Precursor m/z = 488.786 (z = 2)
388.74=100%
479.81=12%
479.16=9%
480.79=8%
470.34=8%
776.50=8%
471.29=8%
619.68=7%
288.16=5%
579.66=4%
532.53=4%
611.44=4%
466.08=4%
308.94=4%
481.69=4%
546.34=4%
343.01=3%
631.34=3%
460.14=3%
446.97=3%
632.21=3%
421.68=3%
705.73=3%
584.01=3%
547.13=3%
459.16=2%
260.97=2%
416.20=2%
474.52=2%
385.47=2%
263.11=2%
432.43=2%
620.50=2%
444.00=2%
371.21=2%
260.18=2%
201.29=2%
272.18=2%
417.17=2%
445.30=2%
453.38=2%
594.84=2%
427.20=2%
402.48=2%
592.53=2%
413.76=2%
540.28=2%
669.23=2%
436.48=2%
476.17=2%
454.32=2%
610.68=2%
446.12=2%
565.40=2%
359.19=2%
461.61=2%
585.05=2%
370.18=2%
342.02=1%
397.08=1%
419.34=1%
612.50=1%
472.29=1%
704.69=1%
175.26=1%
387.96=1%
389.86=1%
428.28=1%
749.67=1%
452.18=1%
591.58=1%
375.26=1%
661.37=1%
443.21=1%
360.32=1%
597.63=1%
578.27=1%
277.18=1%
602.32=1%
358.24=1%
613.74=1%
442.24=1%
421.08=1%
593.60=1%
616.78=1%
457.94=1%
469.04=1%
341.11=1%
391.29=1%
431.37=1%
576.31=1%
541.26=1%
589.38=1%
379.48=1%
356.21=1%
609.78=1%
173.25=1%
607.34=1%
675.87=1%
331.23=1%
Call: ISPFFIPR [strong]
Elemental formula: C49H73N11O10 | Monoisotopic mass: 975.5542 Da | Explained intensity: 40% | Bond coverage: 4 of 7 | Source protein: 3-oxoacyl-[acyl-carrier-protein] synthase 2 (BAE27_00515, A0A1E7YRC1) | Residues: 129-136 | Order not fixed by the main ion series: I1-S2, P3-F4, P7-R8
Annotated peaks:
y(3)	385.47
y(4)	532.53
y(6)	776.50
y(6)(2+)	388.74
b(2)	201.29
b(4)	445.30
b(6)	705.73
prec-18(2+)	479.81

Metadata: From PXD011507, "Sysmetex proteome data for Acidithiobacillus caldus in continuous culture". Species of origin: Acidithiobacillus caldus. Conditions of this sample: strain: DSM 8584; genome: GCF_000175575.2; setting: axenic continuous culture, 38 °C; medium: Mackintosh basal salt medium with 5 mM potassium tetrathionate, pH 2.0. For digestion, trypsin was used. Mass spectrometer LTQ Orbitrap Elite, fragmentation CID. Fragments were measured at unit resolution, so match them within 0.5 m/z.